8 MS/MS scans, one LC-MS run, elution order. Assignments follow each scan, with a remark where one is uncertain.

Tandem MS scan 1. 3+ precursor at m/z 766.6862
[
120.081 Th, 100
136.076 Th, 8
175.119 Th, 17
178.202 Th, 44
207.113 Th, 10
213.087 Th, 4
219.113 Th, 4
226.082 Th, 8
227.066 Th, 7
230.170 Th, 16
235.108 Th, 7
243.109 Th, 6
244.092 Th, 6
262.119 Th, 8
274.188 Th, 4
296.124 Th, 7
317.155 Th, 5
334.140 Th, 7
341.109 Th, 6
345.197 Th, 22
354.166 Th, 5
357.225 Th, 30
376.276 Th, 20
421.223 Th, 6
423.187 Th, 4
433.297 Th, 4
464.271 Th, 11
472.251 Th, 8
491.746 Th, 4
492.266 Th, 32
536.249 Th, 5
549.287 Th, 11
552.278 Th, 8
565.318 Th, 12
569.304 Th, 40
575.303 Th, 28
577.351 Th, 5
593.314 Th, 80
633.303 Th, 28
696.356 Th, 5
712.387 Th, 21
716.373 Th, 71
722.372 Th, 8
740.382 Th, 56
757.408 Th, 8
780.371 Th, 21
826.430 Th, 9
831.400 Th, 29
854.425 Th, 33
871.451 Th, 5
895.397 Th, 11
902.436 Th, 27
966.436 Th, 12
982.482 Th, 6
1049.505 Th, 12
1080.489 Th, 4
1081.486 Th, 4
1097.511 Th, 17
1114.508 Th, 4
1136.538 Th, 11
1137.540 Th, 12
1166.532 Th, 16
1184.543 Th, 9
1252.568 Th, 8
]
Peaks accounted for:
m/z 175.119: y1
m/z 274.188: y2
m/z 421.223: y3
m/z 536.249: y4
m/z 633.303: y5
m/z 317.155: y5++
m/z 780.371: y6
m/z 895.397: y7
m/z 966.436: y8
m/z 345.197: b1
m/z 492.266: b2
m/z 593.314: b3
m/z 740.382: b4
m/z 854.425: b5
m/z 982.482: b6
m/z 1097.511: b7
m/z 1184.543: b8
m/z 357.225: y3-CH4SO
m/z 472.251: y4-CH4SO
m/z 569.304: y5-CH4SO
m/z 716.373: y6-CH4SO
m/z 831.400: y7-CH4SO
m/z 902.436: y8-CH4SO
m/z 1049.505: y9-CH4SO
m/z 1136.538: y10-CH4SO
m/z 575.303: b3-H2O
m/z 722.372: b4-H2O
m/z 1080.489: b7-NH3
m/z 1166.532: b8-H2O
m/z 464.271: a2
m/z 565.318: a3
m/z 712.387: a4
m/z 826.430: a5
m/z 207.113: internal SF-CO
m/z 213.087: internal PD
m/z 219.113: internal FA
m/z 235.108: internal SF
m/z 243.109: internal NQ
m/z 244.092: internal QD
m/z 262.119: internal FN
m/z 334.140: internal FAD
m/z 120.081: imm. F
m/z 230.170: cleaved tag
m/z 1081.486: b7-NH3 13C
m/z 1137.540: y10-CH4SO 13C
Candidate peptides:
- (+229.16)-DFTFNQDSFADFPDM(+15.99)VR as its M+1 isotope [confident, 99%]
Elemental formula: C100[13C]4H146N23[15N]O33S
Calculated monoisotopic mass: 2296.0309 Da
Explained intensity: 84%
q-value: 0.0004

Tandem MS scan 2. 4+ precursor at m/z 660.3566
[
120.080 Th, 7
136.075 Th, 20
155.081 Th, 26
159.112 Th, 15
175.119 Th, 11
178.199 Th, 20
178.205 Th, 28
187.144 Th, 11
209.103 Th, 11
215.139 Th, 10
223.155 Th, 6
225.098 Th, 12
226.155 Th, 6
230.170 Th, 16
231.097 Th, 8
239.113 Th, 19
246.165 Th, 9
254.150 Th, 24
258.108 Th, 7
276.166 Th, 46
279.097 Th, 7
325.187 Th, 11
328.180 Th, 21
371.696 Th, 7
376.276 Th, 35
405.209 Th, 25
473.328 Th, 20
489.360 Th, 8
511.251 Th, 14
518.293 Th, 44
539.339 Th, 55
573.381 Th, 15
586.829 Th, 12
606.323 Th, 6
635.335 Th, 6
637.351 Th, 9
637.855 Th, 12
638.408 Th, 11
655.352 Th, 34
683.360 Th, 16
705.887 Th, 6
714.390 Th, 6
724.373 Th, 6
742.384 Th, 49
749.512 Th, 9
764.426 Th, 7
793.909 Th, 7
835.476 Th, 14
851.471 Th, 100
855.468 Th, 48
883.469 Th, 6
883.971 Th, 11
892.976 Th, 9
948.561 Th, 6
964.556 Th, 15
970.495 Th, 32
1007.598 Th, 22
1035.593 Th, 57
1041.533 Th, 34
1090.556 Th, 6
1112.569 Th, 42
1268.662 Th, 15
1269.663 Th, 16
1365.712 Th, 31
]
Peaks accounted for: -
Candidate peptides: no confident match

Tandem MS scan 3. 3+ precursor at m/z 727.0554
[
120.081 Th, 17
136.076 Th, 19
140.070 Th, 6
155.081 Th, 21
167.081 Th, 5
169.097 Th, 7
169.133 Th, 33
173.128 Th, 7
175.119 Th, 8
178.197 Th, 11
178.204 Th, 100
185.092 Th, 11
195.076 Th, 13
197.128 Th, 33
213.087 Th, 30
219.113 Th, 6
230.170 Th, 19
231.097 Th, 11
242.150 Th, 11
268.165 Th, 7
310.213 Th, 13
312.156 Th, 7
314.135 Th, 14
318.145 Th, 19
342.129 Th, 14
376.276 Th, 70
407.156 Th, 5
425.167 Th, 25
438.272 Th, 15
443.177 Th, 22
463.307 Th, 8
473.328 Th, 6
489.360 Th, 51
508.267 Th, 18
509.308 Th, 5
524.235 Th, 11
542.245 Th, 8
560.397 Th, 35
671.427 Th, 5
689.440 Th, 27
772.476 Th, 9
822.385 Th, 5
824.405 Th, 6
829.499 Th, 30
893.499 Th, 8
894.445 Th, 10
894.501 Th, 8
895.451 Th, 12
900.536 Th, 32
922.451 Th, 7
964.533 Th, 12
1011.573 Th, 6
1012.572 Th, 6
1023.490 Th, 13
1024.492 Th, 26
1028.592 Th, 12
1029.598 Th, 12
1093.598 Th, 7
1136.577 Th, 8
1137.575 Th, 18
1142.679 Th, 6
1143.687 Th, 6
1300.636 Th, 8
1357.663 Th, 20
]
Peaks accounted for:
m/z 376.276: y1
m/z 489.360: y2
m/z 560.397: y3
m/z 689.440: y4
m/z 893.499: y6
m/z 964.533: y7
m/z 231.097: b2
m/z 671.427: y4-H2O
m/z 772.476: y5-CH4SO
m/z 829.499: y6-CH4SO
m/z 900.536: y7-CH4SO
m/z 1028.592: y8-CH4SO
m/z 213.087: b2-H2O
m/z 342.129: b3-H2O
m/z 443.177: b4-H2O
m/z 542.245: b5-H2O
m/z 268.165: internal APV
m/z 310.213: internal PVI
m/z 438.272: internal PVIQ
m/z 509.308: internal PVIQA
m/z 120.081: imm. F
m/z 230.170: cleaved tag
m/z 894.501: y6 13C
m/z 1029.598: y8-CH4SO 13C
Candidate peptides:
- ETETVFAPVIQAGM(+15.99)EALK(+229.16) [fairly confident, 90%]
Elemental formula: C94[13C]4H160N21[15N]O31S
Calculated monoisotopic mass: 2178.1445 Da
Explained intensity: 45%
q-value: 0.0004

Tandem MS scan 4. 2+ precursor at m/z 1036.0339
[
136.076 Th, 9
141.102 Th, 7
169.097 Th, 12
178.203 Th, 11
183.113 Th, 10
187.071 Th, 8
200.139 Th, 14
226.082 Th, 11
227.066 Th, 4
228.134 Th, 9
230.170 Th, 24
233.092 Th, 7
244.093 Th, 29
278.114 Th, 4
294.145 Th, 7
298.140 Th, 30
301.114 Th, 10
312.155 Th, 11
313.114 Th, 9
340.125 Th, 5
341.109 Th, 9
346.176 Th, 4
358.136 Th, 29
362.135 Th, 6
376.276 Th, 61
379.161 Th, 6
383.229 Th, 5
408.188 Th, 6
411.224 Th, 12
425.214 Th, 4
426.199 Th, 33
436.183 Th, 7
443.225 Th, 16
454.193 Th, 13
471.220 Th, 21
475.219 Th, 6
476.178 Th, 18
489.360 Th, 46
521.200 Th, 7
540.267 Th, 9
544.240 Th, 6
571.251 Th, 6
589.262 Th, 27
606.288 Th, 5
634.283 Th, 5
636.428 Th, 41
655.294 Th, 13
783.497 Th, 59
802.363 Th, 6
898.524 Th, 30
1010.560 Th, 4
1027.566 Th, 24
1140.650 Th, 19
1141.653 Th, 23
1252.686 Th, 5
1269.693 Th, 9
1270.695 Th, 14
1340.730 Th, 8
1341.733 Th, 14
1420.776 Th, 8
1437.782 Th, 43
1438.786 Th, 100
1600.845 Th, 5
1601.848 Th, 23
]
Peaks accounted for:
m/z 376.276: y1
m/z 489.360: y2
m/z 636.428: y3
m/z 783.497: y4
m/z 898.524: y5
m/z 1027.566: y6
m/z 1140.650: y7
m/z 1269.693: y8
m/z 1340.730: y9
m/z 1437.782: y10
m/z 1600.845: y11
m/z 244.093: b3
m/z 358.136: b4
m/z 471.220: b5
m/z 634.283: b6
m/z 226.082: b3-H2O
m/z 340.125: b4-H2O
m/z 341.109: b4-NH3
m/z 454.193: b5-NH3
m/z 443.225: a5
m/z 606.288: a6
m/z 141.102: internal PA-CO
m/z 169.097: internal PA
m/z 187.071: internal GE
m/z 200.139: internal NI-CO
m/z 228.134: internal NI
m/z 298.140: internal PAE
m/z 301.114: internal GEN
m/z 411.224: internal PAEL
m/z 540.267: internal PAELE
m/z 655.294: internal PAELED
m/z 136.076: imm. Y
m/z 230.170: cleaved tag
m/z 1141.653: y7 13C
m/z 1270.695: y8 13C
Candidate peptides:
- GGENIYPAELEDFFLK(+229.16) [confident, 99%]
Elemental formula: C94[13C]4H144N19[15N]O29
Calculated monoisotopic mass: 2070.0513 Da
Explained intensity: 65%
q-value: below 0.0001

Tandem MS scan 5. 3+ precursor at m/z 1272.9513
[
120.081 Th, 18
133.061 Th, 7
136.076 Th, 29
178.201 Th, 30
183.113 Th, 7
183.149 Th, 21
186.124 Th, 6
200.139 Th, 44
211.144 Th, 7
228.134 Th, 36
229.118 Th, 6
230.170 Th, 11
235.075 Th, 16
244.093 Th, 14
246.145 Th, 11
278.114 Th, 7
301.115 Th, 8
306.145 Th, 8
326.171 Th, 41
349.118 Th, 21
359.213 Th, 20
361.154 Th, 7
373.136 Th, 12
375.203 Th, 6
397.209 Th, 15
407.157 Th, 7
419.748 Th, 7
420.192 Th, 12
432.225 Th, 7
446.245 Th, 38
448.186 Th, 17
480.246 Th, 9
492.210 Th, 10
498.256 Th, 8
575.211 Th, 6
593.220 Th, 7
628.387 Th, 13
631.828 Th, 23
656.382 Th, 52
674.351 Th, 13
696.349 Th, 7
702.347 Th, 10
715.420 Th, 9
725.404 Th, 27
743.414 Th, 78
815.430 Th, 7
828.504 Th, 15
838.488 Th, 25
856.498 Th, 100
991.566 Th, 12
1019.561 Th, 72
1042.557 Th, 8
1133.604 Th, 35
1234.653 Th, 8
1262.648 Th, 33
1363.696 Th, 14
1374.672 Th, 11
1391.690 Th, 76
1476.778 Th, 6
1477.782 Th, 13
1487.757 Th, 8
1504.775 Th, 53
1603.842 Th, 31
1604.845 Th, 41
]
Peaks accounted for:
m/z 133.061: y1
m/z 246.145: y2
m/z 359.213: b1
m/z 446.245: b2
m/z 656.382: b4
m/z 743.414: b5
m/z 856.498: b6
m/z 1019.561: b7
m/z 1133.604: b8
m/z 1262.648: b9
m/z 1391.690: b10
m/z 1504.775: b11
m/z 1603.842: b12
m/z 228.134: y2-H2O
m/z 229.118: y2-NH3
m/z 725.404: b5-H2O
m/z 838.488: b6-H2O
m/z 1374.672: b10-NH3
m/z 1487.757: b11-NH3
m/z 628.387: a4
m/z 715.420: a5
m/z 828.504: a6
m/z 991.566: a7
m/z 1234.653: a9
m/z 1363.696: a10
m/z 1476.778: a11
m/z 183.149: internal PL-CO
m/z 211.144: internal PL
m/z 235.075: internal SM(+15.99)
m/z 244.093: internal NE
m/z 278.114: internal YN
m/z 301.115: internal QGD
m/z 306.145: internal TGF
m/z 326.171: internal PID
m/z 349.118: internal SM(+15.99)N
m/z 361.154: internal M(+15.99)NV
m/z 373.136: internal NEE
m/z 375.203: internal FIN
m/z 397.209: internal PIDA
m/z 407.157: internal YNE
m/z 432.225: internal GFIN
m/z 448.186: internal VSM(+15.99)N
m/z 498.256: internal PIDAT
m/z 120.081: imm. F
m/z 136.076: imm. Y
m/z 230.170: cleaved tag
m/z 1604.845: b12 13C
Candidate peptides:
- (+229.16)-ESPLSLYNEELVSM(+15.99)NVQGDYEPIDATGFININ [fairly confident, 85%]
Elemental formula: C165[13C]4H259N38[15N]O59S
Calculated monoisotopic mass: 3815.8291 Da
Explained intensity: 84%
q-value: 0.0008

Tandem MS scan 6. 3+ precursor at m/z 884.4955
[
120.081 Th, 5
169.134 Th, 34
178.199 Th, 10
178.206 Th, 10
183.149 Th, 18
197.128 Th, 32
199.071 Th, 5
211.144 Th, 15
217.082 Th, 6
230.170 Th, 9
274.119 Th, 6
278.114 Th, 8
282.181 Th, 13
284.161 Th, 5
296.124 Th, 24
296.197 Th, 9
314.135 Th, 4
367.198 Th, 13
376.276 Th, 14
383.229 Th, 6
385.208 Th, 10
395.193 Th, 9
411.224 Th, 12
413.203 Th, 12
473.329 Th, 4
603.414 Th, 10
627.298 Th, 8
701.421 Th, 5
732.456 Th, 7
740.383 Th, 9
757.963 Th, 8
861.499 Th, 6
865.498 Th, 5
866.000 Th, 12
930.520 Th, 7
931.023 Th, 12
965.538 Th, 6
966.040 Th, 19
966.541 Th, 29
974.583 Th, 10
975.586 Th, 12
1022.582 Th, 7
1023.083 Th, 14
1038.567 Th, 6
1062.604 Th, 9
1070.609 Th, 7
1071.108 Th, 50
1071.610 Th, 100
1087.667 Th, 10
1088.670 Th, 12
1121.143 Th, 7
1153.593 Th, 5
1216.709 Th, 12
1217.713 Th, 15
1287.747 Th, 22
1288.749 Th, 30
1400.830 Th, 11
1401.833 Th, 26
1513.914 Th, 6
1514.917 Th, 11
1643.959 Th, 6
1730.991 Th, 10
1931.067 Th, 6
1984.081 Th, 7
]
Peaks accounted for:
m/z 376.276: y1
m/z 603.414: y3
m/z 732.456: y4
m/z 861.499: y5
m/z 974.583: y6
m/z 1087.667: y7
m/z 1216.709: y8
m/z 1287.747: y9
m/z 1400.830: y10
m/z 1513.914: y11
m/z 865.498: y13++
m/z 965.538: y15++
m/z 1070.609: y17++
m/z 217.082: b2
m/z 314.135: b3
m/z 413.203: b4
m/z 199.071: b2-H2O
m/z 296.124: b3-H2O
m/z 395.193: b4-H2O
m/z 385.208: a4
m/z 282.181: internal PLA
m/z 284.161: internal SPV
m/z 296.197: internal PVV
m/z 383.229: internal SPVV
m/z 411.224: internal PLAE
m/z 627.298: internal PLAESE
m/z 230.170: cleaved tag
m/z 975.586: y6 13C
m/z 1088.670: y7 13C
m/z 1217.713: y8 13C
m/z 1288.749: y9 13C
Candidate peptides:
- ESPVVPLAESELLAEILEEARK(+229.16) [confident, 99%]
Elemental formula: C115[13C]4H200N27[15N]O39
Calculated monoisotopic mass: 2650.4632 Da
Explained intensity: 39%
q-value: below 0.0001

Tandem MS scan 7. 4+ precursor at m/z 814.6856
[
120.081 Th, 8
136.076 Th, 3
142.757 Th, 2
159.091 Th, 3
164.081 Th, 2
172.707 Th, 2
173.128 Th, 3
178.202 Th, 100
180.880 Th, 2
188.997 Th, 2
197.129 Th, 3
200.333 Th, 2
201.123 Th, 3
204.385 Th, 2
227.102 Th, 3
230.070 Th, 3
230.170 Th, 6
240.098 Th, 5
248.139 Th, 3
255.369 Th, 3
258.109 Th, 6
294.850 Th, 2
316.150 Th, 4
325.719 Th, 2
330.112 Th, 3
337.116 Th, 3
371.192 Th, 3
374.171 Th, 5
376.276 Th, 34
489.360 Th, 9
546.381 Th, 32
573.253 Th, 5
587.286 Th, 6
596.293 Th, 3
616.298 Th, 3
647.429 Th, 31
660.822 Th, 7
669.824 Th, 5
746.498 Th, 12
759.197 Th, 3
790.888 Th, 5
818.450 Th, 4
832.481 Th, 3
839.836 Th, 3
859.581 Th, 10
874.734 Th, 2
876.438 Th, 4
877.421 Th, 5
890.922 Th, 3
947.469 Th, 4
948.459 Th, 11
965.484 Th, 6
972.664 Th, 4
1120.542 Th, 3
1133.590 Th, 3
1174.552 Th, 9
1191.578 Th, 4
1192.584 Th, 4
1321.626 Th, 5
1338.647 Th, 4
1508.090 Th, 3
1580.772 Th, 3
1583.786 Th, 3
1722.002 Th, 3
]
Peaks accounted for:
m/z 376.276: y1
m/z 489.360: y2
m/z 546.381: y3
m/z 647.429: y4
m/z 746.498: y5
m/z 859.581: y6
m/z 972.664: y7
m/z 965.484: b9
m/z 1191.578: b11
m/z 596.293: b11++
m/z 1338.647: b12
m/z 669.824: b12++
m/z 1580.772: b14
m/z 790.888: b14++
m/z 876.438: b8-H2O
m/z 877.421: b8-NH3
m/z 947.469: b9-H2O
m/z 948.459: b9-NH3
m/z 1174.552: b11-NH3
m/z 587.286: b11-H2O++
m/z 1321.626: b12-NH3
m/z 660.822: b12-H2O++
m/z 890.922: b16-H2O++
m/z 248.139: a2
m/z 173.128: internal VT-CO
m/z 201.123: internal VT
m/z 227.102: internal PE
m/z 240.098: internal EQ-H2O
m/z 258.109: internal EQ
m/z 316.150: internal SVE
m/z 371.192: internal QEI
m/z 374.171: internal PEF
m/z 616.298: internal PEFIE
m/z 120.081: imm. F
m/z 230.170: cleaved tag
m/z 1192.584: b11 13C
Candidate peptides:
- QFAPIHAEAPEFIEMSVEQEILVTGIK(+229.16) [fairly confident, 90%]
Elemental formula: C146[13C]4H236N33[15N]O44S
Calculated monoisotopic mass: 3254.7100 Da
Explained intensity: 61%
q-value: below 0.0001

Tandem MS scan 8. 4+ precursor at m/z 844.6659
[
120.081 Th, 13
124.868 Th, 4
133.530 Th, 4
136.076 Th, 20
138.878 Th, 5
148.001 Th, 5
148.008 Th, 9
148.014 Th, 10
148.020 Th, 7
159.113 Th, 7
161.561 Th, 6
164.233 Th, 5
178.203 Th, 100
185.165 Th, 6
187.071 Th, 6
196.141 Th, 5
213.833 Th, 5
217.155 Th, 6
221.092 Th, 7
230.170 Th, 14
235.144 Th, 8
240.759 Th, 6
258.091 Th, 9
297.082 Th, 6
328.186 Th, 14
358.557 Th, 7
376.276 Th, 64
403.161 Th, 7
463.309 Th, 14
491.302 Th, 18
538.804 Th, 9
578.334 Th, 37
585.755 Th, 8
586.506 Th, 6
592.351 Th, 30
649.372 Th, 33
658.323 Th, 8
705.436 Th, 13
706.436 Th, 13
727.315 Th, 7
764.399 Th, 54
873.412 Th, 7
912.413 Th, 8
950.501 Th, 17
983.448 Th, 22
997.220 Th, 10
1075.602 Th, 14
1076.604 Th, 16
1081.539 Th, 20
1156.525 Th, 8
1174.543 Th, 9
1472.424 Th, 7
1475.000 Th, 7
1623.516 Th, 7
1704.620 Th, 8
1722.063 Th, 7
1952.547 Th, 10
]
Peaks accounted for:
m/z 376.276: y1
m/z 491.302: y2
m/z 578.334: y3
m/z 649.372: y4
m/z 764.399: y5
m/z 950.501: y7
m/z 1081.539: y8
m/z 328.186: b3
m/z 658.323: b6
m/z 873.412: b9
m/z 1174.543: b12
m/z 1156.525: b12-H2O
m/z 185.165: a2
m/z 120.081: imm. F
m/z 230.170: cleaved tag
Candidate peptides:
- VLDVAC(+57.02)GTGVDSIM(+15.99)LVEEGFSVMSVDASDK(+229.16) [fairly confident, 85%]
Elemental formula: C140[13C]4H236N33[15N]O52S3
Calculated monoisotopic mass: 3374.6135 Da
Explained intensity: 41%
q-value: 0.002

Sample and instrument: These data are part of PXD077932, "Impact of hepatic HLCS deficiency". Sample origin: Mus musculus. Sample conditions: run type: fraction series; material: liver; genotype: Hlcs floxed; time: 24 h fasted; tmt mix: eGFP-injected control and iCre-injected Hlcs liver knockout; fraction: 14. Enzyme used for proteolysis: trypsin. The mass spectrometer used was Orbitrap Fusion Lumos, with HCD as the fragmentation method.